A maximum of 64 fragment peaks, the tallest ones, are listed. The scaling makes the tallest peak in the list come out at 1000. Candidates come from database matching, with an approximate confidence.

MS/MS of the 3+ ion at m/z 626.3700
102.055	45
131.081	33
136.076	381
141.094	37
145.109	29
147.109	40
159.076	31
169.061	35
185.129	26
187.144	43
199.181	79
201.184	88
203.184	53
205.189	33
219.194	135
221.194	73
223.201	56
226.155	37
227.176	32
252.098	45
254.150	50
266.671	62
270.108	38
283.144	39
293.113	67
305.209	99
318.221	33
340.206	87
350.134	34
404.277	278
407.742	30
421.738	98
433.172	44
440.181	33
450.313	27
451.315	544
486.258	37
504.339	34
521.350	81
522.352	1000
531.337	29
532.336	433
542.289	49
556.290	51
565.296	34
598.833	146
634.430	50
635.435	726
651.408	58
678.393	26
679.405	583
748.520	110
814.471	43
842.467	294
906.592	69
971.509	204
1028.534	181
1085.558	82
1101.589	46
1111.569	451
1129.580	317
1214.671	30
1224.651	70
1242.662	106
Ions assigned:
  451.315 y1 +K[iTRAQ8plex]
  522.352 y2 +A
  635.435 y3 +I
  318.221 y3²⁺
  748.520 y4 +I
  906.592 y6 +GT
  404.277 b1 +[iTRAQ8plex]-V
  532.336 b2 +Q
  679.405 b3 +F
  842.467 b4 +Y
  971.509 b5 +E
  1028.534 b6 +G
  1129.580 b7 +T
  1242.662 b8 +I
  1111.569 b7-H2O
  1224.651 b8-H2O
  504.339 a2
  651.408 a3
  814.471 a4
  1101.589 a7
  1214.671 a8
  131.081 internal GT-CO
  159.076 internal GT
  185.129 internal IA
  199.181 internal II-CO
  227.176 internal II
  293.113 internal YE
  350.134 internal YEG
  440.181 internal FYE
  102.055 imm E
  136.076 imm Y
  305.209 intact tag
Suggested sequence: [iTRAQ8plex]-VQFYEGTIIAK[iTRAQ8plex] (99%)
PTMs: an iTRAQ 8-plex tag on the N-terminus and an iTRAQ 8-plex tag on K11; Elemental formula: C74[13C]14H141N19[15N]2O23; Calculated mass: 1876.0920 Da; Explained intensity: 79%; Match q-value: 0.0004; Source protein: Large ribosomal subunit protein bL19c (rpl19, A0T0C7)

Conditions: Species sampled: Phaeodactylum tricornutum. Digestion was done with trypsin. Data were collected on LTQ Orbitrap Velos.